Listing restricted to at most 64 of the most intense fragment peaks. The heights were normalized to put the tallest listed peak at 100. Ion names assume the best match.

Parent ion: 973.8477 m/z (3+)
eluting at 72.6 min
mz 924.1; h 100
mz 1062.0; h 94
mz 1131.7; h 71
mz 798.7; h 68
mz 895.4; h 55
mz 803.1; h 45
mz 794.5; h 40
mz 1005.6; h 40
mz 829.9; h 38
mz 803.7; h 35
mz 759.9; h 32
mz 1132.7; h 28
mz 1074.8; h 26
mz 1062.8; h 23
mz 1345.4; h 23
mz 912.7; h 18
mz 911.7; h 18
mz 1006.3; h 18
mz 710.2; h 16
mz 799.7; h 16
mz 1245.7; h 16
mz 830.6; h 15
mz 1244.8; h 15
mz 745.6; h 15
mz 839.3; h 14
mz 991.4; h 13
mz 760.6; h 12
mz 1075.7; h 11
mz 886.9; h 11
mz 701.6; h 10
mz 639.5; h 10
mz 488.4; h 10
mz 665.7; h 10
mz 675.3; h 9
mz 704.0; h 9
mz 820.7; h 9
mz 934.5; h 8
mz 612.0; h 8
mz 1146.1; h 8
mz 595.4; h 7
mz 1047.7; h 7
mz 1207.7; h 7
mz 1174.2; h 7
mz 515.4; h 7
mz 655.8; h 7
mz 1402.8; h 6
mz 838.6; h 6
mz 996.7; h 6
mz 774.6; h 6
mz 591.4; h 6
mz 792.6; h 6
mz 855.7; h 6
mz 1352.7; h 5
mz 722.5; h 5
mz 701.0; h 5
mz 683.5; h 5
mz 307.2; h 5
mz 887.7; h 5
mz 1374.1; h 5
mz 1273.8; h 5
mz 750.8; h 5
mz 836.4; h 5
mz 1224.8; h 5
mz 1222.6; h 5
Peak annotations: b9++ (488.4) | b11++ (595.4) | y6-H2O (683.5) | y6 (701.6) | b14++ (710.2) | b15-H2O++ (750.8) | y7 (798.7) | y7 M+1 (799.7) | b16++ (803.1) | b17++ (838.6) | b18++ (895.4) | y8 (911.7) | b21++ (1062.0) | y9 (1074.8) | y9 M+1 (1075.7) | y10 (1131.7) | y10 M+1 (1132.7) | b23++ (1174.2) | y11 (1244.8) | y13 (1402.8)
Candidate sequences:
1. HTATGIISH[+57.0215]VDSAAVSALGYLPQDLIGR - very weak, 15%
2. H[+57.0215]TATGIISHVDSAAVSALGYLPQDLIGR - very weak, 10%
3. [+57.0215]-HTATGIISHVDSAAVSALGYLPQDLIGR - very weak, 5%
Measured neutral mass: 2918.521 Da

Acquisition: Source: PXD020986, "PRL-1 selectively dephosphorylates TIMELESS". The origin of the sample is Drosophila melanogaster. Experimental condition: strain: S2; material: cells, immunoprecipitated gel band. The peptides come from proteins digested with trypsin. The peptide ions were fragmented by CID; the mass spectrometer was LTQ Orbitrap Elite. Fragment m/z values are accurate only to about 0.5.